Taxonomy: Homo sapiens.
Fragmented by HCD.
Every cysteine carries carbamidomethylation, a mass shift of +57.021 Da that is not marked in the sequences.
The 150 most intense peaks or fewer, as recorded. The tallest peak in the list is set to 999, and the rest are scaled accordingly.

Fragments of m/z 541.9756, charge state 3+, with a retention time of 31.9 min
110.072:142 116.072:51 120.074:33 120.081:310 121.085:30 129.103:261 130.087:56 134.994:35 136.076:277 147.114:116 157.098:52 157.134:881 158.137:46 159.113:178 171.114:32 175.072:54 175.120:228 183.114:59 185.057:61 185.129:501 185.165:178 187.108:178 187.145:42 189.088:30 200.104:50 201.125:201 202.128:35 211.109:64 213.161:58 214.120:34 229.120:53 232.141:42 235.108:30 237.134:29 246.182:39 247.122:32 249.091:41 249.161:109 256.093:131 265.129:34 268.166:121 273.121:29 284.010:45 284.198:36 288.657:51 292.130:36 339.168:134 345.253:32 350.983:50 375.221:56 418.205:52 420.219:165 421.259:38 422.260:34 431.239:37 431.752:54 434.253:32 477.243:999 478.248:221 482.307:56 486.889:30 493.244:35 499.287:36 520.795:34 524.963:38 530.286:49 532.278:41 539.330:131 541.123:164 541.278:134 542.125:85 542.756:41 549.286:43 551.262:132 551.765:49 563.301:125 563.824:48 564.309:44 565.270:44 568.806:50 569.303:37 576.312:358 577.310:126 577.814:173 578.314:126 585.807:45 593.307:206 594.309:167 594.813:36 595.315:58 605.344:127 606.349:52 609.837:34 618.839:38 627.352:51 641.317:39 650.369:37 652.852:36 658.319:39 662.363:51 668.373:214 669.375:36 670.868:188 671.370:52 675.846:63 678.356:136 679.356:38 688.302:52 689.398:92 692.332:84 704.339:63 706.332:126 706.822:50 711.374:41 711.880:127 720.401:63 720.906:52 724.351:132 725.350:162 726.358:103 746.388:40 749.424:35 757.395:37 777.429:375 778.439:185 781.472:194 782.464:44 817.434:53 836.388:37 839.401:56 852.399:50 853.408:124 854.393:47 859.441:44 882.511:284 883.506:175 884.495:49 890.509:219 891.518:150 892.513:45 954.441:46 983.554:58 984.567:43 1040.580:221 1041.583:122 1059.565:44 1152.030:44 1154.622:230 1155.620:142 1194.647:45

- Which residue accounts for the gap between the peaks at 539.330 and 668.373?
  The distance between the peaks is 129.043, which fits the residue mass of glutamate (E), 129.043.

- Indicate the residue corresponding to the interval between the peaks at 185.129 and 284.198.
  Gap 99.069: valine (V), residue mass 99.068.

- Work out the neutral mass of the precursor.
  1622.905 Da. Working: subtract the proton mass 1.00728 from the m/z, then multiply by 3.

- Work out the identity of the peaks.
  147.114 -> y1, 246.182 -> y2, 345.253 -> y3, 482.307 -> y4, 539.330 -> y5, 668.373 -> y6, 781.472 -> y7, 882.511 -> y8, 983.554 -> y9, 1040.580 -> y10, 520.795 -> y10^2+, 1154.622 -> y11, 577.814 -> y11^2+, 627.352 -> y12^2+, 670.868 -> y13^2+, 720.401 -> y14^2+, 185.129 -> b2, 284.198 -> b3, 129.103 -> y1-H2O, 130.087 -> y1-NH3, 650.369 -> y6-H2O, 568.806 -> y11-H2O^2+, 618.839 -> y12-NH3^2+, 711.880 -> y14-NH3^2+, 157.134 -> a2, 273.121 -> internal NGT, 110.072 -> imm. H, 158.137 -> a2 isotope, 569.303 -> y11-H2O^2+ isotope, 578.314 -> y11^2+ isotope, 669.375 -> y6 isotope, 671.370 -> y13^2+ isotope, 720.906 -> y14^2+ isotope, 883.506 -> y8 isotope, 984.567 -> y9 isotope, 1041.583 -> y10 isotope, 1155.620 -> y11 isotope

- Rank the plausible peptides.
  AIVSVNGTTIEGHVVK
Certainty: almost certain
Not ruled out: nothing close

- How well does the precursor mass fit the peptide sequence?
  Against the calculated m/z of 541.9737, the error is +3.6 ppm.

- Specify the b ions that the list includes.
  b2 and b3.

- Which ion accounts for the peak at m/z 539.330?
  That peak, m/z 539.330, is y5: the last 5 residues (GHVVK), charge 1+.